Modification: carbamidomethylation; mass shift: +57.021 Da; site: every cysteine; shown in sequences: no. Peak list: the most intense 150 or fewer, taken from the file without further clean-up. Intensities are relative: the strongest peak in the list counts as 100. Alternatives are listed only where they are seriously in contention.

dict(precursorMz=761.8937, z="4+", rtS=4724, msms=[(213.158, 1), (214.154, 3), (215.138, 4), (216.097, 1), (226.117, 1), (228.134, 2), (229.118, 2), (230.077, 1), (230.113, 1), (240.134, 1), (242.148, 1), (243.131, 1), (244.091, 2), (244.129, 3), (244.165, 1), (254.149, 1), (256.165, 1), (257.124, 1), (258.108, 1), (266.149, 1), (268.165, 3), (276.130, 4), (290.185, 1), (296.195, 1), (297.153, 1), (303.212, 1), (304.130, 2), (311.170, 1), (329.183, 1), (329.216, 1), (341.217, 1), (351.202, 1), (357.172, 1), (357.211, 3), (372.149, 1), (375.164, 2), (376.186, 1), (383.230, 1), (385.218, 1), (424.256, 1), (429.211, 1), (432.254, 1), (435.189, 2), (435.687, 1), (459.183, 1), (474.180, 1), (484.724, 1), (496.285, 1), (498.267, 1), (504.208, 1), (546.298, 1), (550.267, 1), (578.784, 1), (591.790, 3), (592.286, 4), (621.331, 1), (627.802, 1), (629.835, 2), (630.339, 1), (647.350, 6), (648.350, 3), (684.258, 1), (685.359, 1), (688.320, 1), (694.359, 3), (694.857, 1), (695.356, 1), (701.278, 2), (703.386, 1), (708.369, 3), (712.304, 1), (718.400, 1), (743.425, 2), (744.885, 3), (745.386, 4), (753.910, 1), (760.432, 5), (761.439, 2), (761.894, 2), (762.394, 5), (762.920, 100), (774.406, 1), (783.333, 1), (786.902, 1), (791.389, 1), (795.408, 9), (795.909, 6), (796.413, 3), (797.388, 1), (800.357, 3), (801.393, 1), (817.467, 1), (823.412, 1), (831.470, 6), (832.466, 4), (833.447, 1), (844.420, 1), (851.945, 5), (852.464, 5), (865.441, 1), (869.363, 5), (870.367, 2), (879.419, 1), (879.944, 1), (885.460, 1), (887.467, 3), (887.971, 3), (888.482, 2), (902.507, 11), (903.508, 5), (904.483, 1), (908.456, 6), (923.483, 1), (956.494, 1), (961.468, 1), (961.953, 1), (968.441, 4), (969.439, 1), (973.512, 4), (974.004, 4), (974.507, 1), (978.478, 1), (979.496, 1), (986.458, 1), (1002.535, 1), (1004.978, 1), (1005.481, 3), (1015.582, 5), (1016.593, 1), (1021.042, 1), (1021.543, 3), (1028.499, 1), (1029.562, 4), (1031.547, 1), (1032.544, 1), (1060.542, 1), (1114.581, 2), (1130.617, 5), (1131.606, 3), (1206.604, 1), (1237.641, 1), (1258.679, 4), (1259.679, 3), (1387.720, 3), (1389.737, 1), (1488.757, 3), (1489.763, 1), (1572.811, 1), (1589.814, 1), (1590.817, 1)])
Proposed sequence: AANDSNQVSVLTAALTTEQDIAALTNERK - very strong
Mods: none | Share of listed intensity explained: 44% | From protein: Uncharacterized protein (PHATRDRAFT_16334, B7GC23) | Position in protein: 86-114
Fragment matches: VL internal (213.16); LT internal (215.14); TN internal (216.10); TAA-H2O internal (226.12); QV internal (228.13); DI internal (229.12); ND internal (230.08); EQ-CO internal (230.11); QD internal (244.09); TAA internal (244.13); y6^3 (254.15); AAL internal (256.17); b3 (257.12); EQ internal (258.11); y2 (303.21); LTN-H2O internal (311.17); LTN internal (329.18); LTAA internal (357.21); b4 (372.15); SNQV internal (429.21); y3 (432.25); b5 (459.18); TEQD internal (474.18); y4 (546.30); y11-NH3^2 (621.33); y11^2 (629.84); y11^2 iso1 (630.34); y5 (647.35); y5 iso1 (648.35); b7-NH3 (684.26); y12-H2O^2 (685.36); y12^2 (694.36); y12^2 iso1 (694.86); y12^2 iso2 (695.36); b7 (701.28); y13^2 (744.89); y13^2 iso1 (745.39); precursor^4 (761.89); b8-NH3 (783.33); y14-NH3^2 (786.90); y14^2 (795.41); y14^2 iso1 (795.91); y14^2 iso2 (796.41); b8 (800.36); y7 (831.47); y7 iso1 (832.47); y15^2 (851.95); b9-H2O (869.36); b9-H2O iso1 (870.37); y8-NH3 (885.46); y16^2 (887.47); y16^2 iso1 (887.97); y8 (902.51); y8 iso1 (903.51); b10-H2O (968.44); b10-H2O iso1 (969.44); y18^2 (973.51); b10 (986.46); y9 (1015.58); y9 iso1 (1016.59); y19-H2O^2 (1021.04); y19-NH3^2 (1021.54); y21-NH3^2 (1114.58); y10 (1130.62); y11 (1258.68); y11 iso1 (1259.68); y12 (1387.72); y13 (1488.76); y13 iso1 (1489.76); y14-NH3 (1572.81); y14 (1589.81); y14 iso1 (1590.82)

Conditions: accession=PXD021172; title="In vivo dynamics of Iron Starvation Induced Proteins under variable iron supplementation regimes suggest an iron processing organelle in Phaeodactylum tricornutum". Source species: Phaeodactylum tricornutum. Recorded for this sample: material: cells. Protease for the digest: trypsin. The mass spectrometer was Q Exactive Plus.